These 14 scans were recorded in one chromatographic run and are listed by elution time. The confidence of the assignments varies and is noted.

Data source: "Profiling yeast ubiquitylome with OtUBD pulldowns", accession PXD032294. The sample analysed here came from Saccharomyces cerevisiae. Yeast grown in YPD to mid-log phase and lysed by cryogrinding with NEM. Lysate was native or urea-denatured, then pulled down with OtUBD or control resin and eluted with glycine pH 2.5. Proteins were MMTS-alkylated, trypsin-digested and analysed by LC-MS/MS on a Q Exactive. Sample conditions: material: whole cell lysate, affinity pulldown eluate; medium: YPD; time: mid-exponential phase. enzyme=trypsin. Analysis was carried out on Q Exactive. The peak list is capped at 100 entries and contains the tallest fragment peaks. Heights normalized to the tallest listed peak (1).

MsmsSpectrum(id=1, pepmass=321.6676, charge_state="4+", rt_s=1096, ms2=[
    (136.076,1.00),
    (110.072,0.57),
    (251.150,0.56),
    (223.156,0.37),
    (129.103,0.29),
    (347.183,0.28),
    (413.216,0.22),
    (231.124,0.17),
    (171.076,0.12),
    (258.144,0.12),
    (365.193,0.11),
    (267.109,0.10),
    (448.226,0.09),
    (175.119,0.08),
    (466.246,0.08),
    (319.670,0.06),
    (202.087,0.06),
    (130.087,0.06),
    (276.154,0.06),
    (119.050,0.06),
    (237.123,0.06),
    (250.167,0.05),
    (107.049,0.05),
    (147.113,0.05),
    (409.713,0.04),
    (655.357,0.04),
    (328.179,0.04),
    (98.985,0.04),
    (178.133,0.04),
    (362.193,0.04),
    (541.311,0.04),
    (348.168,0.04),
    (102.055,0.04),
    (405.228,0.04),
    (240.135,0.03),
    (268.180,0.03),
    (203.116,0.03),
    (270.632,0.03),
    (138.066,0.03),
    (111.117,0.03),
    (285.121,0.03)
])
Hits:
* HLNTYNKHEK: high, 99%
Peak assignments:
102.06 E immonium
110.07 H immonium
129.10 y1-H2O+
130.09 y1-NH3+
136.08 Y immonium
147.11 y1+
223.16 a2+
251.15 b2+
258.14 y2-H2O+
267.11 int(HE)
276.15 y2+
319.67 y5-NH3++
328.18 y5++
347.18 b3-H2O+
348.17 b3-NH3+
365.19 b3+
409.71 y6++
413.22 y3+
448.23 b4-H2O+
466.25 b4+
541.31 y4+
655.36 y5+

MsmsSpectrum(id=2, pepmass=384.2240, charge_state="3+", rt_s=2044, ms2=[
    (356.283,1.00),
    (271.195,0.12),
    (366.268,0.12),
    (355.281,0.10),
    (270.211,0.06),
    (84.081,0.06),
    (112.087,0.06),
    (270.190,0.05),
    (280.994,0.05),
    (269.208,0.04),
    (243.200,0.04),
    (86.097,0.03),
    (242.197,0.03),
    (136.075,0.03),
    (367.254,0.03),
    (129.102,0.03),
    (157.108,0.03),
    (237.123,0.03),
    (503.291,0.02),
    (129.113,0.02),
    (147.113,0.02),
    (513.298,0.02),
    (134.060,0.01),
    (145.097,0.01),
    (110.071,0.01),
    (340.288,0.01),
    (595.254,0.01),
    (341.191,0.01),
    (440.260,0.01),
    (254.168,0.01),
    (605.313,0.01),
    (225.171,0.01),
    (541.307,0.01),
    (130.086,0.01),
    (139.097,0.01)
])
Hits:
* KPSISPTVGHK: fairly high, 90%
Peak assignments:
84.08 K-NH3 immonium
86.10 L/I immonium
110.07 H immonium
129.10 y1-H2O+
130.09 y1-NH3+
147.11 y1+
341.19 y3+
440.26 y4+
513.30 b5+
541.31 y5+

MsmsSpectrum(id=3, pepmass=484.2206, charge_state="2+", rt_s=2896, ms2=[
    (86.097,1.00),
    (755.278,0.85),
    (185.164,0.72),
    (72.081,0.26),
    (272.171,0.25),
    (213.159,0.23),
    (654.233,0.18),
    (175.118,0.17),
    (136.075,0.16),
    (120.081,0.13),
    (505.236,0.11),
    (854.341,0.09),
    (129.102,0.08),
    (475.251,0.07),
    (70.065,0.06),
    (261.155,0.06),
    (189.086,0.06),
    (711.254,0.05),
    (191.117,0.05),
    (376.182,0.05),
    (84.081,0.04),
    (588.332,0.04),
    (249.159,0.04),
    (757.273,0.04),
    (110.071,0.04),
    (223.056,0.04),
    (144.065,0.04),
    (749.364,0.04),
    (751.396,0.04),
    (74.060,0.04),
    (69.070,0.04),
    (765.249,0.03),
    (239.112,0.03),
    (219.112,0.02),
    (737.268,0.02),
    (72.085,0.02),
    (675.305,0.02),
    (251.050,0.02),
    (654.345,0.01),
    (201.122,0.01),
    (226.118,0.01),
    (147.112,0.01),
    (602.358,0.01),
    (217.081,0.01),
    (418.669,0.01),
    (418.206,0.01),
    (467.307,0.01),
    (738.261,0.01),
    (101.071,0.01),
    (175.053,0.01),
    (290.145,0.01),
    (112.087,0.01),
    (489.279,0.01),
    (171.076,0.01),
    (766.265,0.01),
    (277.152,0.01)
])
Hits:
* IVTC[Methylthio]SQDR: high, 99%
Peak assignments:
72.08 V immonium
74.06 T immonium
86.10 L/I immonium
101.07 Q immonium
112.09 R-NH3 immonium
175.12 y1+
185.16 a2+
201.12 int(VT)
213.16 b2+
223.06 int(TC[Methylthio]-CO)
251.05 int(TC[Methylthio])
290.15 y2+
418.21 y3+
418.67 y7-H2O++
505.24 y4+
654.23 y5+
737.27 y6-H2O+
738.26 y6-NH3+
755.28 y6+
854.34 y7+

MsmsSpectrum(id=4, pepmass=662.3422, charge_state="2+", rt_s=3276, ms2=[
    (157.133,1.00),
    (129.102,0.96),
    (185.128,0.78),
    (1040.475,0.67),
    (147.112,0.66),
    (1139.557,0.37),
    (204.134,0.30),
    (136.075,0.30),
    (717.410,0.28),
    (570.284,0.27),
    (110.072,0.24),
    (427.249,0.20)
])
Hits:
* IAVDESKDYVGK: fairly high, 90%
Peak assignments:
129.10 y1-H2O+
136.08 Y immonium
147.11 y1+
157.13 a2+
185.13 b2+
204.13 y2+
570.28 y10++
1040.48 y9+
1139.56 y10+

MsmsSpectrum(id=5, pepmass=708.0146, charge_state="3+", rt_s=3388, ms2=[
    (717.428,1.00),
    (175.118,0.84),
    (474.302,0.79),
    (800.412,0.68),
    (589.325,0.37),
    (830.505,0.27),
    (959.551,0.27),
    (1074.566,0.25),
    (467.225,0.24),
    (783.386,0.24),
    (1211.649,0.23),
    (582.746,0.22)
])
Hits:
* YGLSHDHTHDEIKDTVVR: fairly high, 90%
Peak assignments:
175.12 y1+
474.30 y4+
589.33 y5+
717.43 y6+
830.51 y7+
959.55 y8+
1074.57 y9+
1211.65 y10+

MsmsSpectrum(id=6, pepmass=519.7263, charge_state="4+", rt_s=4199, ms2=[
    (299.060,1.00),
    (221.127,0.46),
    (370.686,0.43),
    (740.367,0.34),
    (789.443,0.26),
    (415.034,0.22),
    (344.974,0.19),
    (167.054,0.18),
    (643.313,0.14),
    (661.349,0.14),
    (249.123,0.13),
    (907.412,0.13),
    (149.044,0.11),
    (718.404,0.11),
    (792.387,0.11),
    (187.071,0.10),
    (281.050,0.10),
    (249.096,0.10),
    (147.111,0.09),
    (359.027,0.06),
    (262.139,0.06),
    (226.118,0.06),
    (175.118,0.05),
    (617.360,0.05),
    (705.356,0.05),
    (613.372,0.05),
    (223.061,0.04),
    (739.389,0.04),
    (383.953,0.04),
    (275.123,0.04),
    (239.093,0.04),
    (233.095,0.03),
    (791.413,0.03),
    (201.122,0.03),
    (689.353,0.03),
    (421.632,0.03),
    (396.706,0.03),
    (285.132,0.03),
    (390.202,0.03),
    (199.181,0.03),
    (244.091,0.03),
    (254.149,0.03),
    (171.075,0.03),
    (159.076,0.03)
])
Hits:
* MEEHM[Oxidation]STLGHDMSALQDK: low, 60%
* M[Oxidation]EEHMSTLGHDMSALQDK: very low, 30%
Positional isomers that this scan does not fully resolve.
Peak assignments for the leading candidate:
147.11 y1+
233.10 a2+
262.14 y2+
390.20 y3+
396.71 y7++
661.35 y6+
792.39 y7+
907.41 y8+

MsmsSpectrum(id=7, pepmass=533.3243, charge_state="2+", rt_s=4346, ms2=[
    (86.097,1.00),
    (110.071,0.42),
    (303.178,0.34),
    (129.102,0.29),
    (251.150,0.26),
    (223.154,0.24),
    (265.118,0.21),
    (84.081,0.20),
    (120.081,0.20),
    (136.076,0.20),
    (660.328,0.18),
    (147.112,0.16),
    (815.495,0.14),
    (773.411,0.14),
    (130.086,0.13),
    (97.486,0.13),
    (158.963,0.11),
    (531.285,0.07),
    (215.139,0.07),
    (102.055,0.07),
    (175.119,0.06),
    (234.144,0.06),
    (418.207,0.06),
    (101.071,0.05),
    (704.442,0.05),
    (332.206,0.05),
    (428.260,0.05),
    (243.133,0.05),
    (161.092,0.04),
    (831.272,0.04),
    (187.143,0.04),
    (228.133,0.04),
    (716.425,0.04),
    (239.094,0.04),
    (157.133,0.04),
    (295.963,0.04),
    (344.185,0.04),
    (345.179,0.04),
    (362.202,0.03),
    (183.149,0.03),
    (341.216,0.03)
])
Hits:
* HLVQLLQSK: high, 99%
Peak assignments:
84.08 K-NH3 immonium
86.10 L/I immonium
101.07 Q immonium
110.07 H immonium
129.10 y1-H2O+
130.09 y1-NH3+
147.11 y1+
223.15 a2+
228.13 int(VQ)
234.14 y2+
251.15 b2+
332.21 b3-H2O+
341.22 int(LVQ)
345.18 y3-NH3+
362.20 y3+
704.44 b6+
716.43 y6+
815.50 y7+

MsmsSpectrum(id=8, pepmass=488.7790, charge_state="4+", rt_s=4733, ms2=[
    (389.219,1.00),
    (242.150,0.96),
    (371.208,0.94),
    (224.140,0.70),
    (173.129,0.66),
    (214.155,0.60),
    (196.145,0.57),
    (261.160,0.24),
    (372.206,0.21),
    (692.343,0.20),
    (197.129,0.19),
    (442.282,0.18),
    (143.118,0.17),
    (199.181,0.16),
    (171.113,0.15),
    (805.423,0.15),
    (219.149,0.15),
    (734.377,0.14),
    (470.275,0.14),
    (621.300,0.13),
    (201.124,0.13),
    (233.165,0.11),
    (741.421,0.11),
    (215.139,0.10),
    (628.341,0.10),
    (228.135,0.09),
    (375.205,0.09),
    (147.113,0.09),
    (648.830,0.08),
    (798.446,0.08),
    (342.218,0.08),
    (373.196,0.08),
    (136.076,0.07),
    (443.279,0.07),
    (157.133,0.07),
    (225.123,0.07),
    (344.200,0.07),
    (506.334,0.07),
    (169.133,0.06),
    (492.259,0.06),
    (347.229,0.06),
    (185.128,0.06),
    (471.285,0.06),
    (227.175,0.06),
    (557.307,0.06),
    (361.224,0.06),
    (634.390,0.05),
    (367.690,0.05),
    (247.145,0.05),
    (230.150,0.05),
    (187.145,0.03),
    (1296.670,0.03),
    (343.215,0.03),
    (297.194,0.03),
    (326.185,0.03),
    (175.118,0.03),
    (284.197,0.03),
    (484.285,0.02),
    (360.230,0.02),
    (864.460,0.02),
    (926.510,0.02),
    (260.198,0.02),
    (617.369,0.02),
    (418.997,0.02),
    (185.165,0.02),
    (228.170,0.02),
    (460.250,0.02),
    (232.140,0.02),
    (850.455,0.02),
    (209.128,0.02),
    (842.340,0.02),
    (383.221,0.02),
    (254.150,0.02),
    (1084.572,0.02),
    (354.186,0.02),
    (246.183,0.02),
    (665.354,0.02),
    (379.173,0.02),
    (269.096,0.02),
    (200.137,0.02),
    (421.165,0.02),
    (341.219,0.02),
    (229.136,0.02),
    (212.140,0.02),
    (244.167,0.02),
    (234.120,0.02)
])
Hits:
* SILLTKPDGTQSNLHSIK: fairly high, 90%
Peak assignments:
147.11 y1+
173.13 a2+
201.12 b2+
260.20 y2+
347.23 y3+
484.29 y4+
648.83 y12++
798.45 y7+
926.51 y8+
1084.57 y10+
1296.67 y12+

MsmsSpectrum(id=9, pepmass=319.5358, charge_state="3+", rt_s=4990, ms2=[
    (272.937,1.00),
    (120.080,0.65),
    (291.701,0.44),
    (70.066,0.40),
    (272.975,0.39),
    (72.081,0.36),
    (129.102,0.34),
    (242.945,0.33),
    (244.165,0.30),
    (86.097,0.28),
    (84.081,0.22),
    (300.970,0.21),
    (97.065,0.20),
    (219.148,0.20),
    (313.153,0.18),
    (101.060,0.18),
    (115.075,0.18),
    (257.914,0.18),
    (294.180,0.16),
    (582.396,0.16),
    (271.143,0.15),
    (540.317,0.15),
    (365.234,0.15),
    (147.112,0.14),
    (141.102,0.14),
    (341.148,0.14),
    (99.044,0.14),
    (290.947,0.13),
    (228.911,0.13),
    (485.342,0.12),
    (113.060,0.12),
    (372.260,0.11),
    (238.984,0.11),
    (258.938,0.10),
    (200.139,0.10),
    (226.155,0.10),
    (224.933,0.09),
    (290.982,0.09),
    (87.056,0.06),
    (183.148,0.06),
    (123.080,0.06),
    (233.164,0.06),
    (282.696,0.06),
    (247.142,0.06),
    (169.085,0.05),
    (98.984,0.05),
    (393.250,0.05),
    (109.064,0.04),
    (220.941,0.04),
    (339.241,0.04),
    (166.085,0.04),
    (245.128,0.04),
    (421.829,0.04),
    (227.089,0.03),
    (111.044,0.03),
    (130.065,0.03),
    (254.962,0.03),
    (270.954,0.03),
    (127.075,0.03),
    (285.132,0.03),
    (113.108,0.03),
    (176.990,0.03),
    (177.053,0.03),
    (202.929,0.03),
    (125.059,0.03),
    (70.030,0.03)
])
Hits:
* NLFPLKPK: high, 99%
Peak assignments:
70.07 P immonium
84.08 K-NH3 immonium
86.10 L/I immonium
87.06 a1+
120.08 F immonium
129.10 y1-H2O+
147.11 y1+
200.14 a2+
226.16 y2-H2O+
244.17 y2+
291.70 y5++
339.24 int(PLK)
365.23 y6++
372.26 y3+
485.34 y4+
582.40 y5+

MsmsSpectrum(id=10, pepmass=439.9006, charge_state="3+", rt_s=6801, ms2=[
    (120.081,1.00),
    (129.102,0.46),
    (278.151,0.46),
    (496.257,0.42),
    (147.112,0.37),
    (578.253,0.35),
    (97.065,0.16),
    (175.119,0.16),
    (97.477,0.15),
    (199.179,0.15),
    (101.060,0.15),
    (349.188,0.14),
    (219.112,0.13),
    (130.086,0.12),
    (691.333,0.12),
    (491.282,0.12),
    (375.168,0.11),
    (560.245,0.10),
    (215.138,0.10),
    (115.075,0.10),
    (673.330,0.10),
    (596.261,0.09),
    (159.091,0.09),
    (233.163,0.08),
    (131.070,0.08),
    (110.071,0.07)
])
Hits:
* ELHESLIFAMK: high, 99%
Peak assignments:
110.07 H immonium
120.08 F immonium
129.10 y1-H2O+
130.09 y1-NH3+
147.11 y1+
215.14 a2+
219.11 int(FA)
278.15 y2+
349.19 y3+
496.26 y4+
578.25 b5-H2O+
596.26 b5+
691.33 b6-H2O+

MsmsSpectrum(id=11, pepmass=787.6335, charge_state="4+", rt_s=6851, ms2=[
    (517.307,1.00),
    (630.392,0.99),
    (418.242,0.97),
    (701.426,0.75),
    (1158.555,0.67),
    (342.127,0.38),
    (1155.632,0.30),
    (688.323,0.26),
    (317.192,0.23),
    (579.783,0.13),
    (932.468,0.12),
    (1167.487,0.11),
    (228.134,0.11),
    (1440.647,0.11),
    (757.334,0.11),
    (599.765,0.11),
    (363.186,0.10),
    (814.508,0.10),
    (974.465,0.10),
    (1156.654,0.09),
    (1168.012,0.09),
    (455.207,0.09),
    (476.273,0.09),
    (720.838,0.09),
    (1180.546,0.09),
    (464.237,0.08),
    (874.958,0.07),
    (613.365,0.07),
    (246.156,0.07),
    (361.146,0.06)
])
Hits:
* KTHNESIGEDSIEYQSSSPDELALVTAAR: fairly high, 90%
Peak assignments:
246.16 y2+
317.19 y3+
342.13 int(PDE)
418.24 y4+
517.31 y5+
599.77 b11++
613.37 y6-NH3+
630.39 y6+
701.43 y7+
720.84 b13++
814.51 y8+
1155.63 y11+
1167.49 b21++
1180.55 b11-H2O+
1440.65 b13+

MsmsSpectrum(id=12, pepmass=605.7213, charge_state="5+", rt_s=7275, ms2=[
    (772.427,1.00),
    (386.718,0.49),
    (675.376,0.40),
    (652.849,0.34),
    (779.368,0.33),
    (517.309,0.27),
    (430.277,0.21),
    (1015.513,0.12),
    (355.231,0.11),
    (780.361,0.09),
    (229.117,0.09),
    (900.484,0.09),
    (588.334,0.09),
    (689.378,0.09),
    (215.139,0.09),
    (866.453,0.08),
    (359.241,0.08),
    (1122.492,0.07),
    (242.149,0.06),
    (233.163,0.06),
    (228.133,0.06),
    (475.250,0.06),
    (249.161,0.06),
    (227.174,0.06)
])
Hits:
* NKTELVHGPVTAGLGSSTFLDGAPASSAAIR: fairly high, 90%
Peak assignments:
228.13 int(GLG)
229.12 int(LD)
242.15 int(AGL)
359.24 y3+
386.72 y8++
430.28 y4+
517.31 y5+
652.85 b13++
675.38 y7+
772.43 y8+
866.45 b18-H2O++
900.48 y10+
1015.51 y11+

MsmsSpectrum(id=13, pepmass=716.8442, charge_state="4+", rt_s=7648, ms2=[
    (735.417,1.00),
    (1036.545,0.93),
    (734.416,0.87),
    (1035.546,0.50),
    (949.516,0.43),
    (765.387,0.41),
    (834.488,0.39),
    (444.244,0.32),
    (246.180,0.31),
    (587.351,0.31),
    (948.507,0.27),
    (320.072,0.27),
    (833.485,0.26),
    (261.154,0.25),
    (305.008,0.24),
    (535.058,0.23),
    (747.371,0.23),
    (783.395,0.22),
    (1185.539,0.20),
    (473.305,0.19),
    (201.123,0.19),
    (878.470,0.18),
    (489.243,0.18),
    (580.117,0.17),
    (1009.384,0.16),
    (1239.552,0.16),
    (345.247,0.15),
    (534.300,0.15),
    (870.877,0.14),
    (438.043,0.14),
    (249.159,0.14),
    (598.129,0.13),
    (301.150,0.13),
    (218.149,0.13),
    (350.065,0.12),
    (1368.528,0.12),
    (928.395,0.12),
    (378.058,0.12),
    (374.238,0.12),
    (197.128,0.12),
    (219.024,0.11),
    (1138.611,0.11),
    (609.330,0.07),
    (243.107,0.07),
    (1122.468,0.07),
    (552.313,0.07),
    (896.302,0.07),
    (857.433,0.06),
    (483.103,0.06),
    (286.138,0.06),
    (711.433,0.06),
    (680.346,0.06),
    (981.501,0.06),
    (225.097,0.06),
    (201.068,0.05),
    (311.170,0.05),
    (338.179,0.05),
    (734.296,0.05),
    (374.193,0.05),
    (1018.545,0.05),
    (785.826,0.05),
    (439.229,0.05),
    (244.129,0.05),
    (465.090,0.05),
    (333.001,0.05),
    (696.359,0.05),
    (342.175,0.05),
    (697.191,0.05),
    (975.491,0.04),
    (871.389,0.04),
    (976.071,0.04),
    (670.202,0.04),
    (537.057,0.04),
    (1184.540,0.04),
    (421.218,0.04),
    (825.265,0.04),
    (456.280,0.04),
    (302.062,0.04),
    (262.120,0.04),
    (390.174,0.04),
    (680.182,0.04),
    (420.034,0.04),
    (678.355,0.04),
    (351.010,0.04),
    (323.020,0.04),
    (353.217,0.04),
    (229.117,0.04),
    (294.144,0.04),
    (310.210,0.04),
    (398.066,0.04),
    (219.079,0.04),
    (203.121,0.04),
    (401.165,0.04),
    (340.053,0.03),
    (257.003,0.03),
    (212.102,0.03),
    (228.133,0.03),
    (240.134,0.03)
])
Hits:
* SHITLGSSILDGLDDEDDEHNQVLNK: high, 99%
Peak assignments:
225.10 b2+
244.13 y2-NH3+
261.15 y2+
338.18 b3+
374.24 y3+
421.22 b4-H2O+
439.23 b4+
456.28 y4-NH3+
473.31 y4+
534.30 b5-H2O+
552.31 b5+
609.33 b6+
678.36 b7-H2O+
696.36 b7+
765.39 b8-H2O+
783.40 b8+
785.83 y13++
870.88 y15++
878.47 b9-H2O+
928.40 y16++
981.50 y8+

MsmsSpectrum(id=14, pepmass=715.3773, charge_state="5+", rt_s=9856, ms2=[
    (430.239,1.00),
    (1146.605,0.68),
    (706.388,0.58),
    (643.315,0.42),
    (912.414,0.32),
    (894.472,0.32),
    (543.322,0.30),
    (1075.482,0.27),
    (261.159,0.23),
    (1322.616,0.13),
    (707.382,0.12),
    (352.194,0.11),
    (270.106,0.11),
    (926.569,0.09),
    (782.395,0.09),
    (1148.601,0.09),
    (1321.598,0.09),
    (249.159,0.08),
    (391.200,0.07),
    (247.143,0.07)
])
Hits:
* THLYQPGDYVFLVPVVFSNHIPETIYLPSAR: fairly high, 90%
Peak assignments:
247.14 int(VF)
261.16 int(FL)
270.11 int(PGD)
352.19 b3+
430.24 y4+
543.32 y5+
643.32 b5+
706.39 y6+
912.41 b8+
1075.48 b9+
1146.61 y10+
1321.60 b11+